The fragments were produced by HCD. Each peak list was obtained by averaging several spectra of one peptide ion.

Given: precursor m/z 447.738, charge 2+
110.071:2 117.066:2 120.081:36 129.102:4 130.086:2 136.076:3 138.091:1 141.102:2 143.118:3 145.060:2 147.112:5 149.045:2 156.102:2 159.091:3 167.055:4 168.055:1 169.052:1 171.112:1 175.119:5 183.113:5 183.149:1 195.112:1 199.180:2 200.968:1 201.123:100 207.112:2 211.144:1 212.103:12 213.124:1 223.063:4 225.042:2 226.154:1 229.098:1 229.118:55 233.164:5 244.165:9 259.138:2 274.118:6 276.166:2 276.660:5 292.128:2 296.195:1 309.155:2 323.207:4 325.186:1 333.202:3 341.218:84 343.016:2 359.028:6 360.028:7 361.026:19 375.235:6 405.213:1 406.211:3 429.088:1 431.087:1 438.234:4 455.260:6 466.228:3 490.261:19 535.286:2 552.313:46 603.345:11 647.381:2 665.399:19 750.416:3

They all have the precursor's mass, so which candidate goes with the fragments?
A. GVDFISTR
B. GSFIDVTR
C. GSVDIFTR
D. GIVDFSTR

B

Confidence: confident, 99%
Interpreted peaks: 117.066 a2, 120.081 imm F, 145.060 b2, 175.119 y1, 259.138 y2-NH3, 274.118 b3-H2O, 276.166 y2, 292.128 b3, 375.235 y3, 405.213 b4, 490.261 y4, 603.345 y5, 750.416 y6